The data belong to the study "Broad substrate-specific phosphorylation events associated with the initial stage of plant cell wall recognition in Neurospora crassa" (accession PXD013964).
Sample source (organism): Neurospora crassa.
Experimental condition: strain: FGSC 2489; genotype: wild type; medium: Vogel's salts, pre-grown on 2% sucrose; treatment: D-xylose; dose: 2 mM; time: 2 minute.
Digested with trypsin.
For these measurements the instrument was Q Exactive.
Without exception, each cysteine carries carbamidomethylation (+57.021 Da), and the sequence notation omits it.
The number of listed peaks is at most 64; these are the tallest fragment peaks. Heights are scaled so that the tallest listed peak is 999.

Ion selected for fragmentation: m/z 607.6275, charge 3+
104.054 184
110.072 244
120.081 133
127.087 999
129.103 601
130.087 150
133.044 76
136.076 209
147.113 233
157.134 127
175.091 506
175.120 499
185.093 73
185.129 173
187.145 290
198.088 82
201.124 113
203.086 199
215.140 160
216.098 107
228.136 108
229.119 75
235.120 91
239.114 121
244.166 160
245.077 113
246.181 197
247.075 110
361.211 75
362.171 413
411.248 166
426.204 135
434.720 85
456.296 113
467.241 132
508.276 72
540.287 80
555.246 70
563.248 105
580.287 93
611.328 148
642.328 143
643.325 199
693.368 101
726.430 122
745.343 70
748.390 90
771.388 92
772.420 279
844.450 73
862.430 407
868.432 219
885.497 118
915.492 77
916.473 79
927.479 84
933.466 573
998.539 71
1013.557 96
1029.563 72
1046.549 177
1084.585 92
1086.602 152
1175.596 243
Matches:
  AMEDLNTLAGGHAEHVR (confident)
PTMs: none; Theoretical neutral mass: 1819.8635 Da; Precursor error: -1.6 ppm; Matched intensity: 30%; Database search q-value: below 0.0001; Protein: PH domain-containing protein (NCU03886, Q7RZE1); Residues: 234-250; Protein's organism: Neurospora crassa; Residues the ladder does not order: A1-M2, E3-T7, H15-V16
Fragment ions:
| m/z | ion |
|---|---|
| 933.466 | y9 |
| 175.091 | a2 |
| 175.120 | y1 |
| 862.430 | y8 |
| 110.072 | H immonium |
| 203.086 | b2 |
| 104.054 | M immonium |
| 1046.549 | y10 |
| 411.248 | y3 |
| 611.328 | y5 |
| 467.241 | y9^2 |
| 748.390 | y6 |
| 540.287 | y4 |